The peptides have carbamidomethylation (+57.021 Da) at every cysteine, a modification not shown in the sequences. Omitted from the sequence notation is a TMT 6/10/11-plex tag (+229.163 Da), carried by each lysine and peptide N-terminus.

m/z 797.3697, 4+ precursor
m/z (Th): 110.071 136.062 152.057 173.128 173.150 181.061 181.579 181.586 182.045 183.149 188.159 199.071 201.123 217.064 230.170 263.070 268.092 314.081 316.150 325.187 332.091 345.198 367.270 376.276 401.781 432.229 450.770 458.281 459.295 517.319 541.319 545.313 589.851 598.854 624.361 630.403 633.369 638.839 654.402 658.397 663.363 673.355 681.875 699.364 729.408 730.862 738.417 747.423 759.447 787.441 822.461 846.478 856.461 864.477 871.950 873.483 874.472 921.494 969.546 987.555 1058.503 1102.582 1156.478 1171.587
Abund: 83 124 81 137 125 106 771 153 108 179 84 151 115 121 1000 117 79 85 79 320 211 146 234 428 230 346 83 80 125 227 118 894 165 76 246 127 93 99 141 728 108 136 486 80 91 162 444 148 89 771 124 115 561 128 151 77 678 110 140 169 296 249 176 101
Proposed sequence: DSLLESIDM[Oxidation]S[Phospho]VLDS[Phospho]NFDS[Phospho]KK
Confidence in the match: 0.50
Other possibilities: DSILESIDM[Oxidation]S[Phospho]VLDS[Phospho]NFDS[Phospho]KK (0.50)
Peak labels under the best match:
173.13 int(SL-CO)
201.12 int(SL)
230.17 tag ion
263.07 int(DM[Oxidation])
316.15 int(SID)
345.20 b1
367.27 y2 2+
376.28 y1
401.78 y3-H3PO4 2+
432.23 b2
450.77 y3 2+
459.30 y4-H3PO4 2+
517.32 a3
545.31 b3
589.85 y6-H3PO4 2+
630.40 a4
638.84 y6 2+
658.40 b4
673.36 y7-H3PO4 2+
730.86 y8-H3PO4 2+
759.45 a5
787.44 b5
846.48 a6
856.46 b6-H2O
874.47 b6
969.55 b7-H2O
987.56 b7
1102.58 b8

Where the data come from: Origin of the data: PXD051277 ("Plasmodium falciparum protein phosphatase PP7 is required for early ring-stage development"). Organism of origin: Plasmodium falciparum 3D7. Sample details: strain: 3D7 DiCre PP7-HA:loxP; material: schizonts (saponin-lysed parasite pellet); medium: RPMI 1640 with Albumax II in human erythrocytes; extract: SMOAC phosphopeptide enrichment, basic reversed-phase fractionation; tmt channels: vehicle (DMSO) vs rapamycin-induced PP7 disruption, 5 each; fraction: fraction 4. Digestion was done with trypsin. Note that the data were acquired on Orbitrap Eclipse with HCD fragmentation.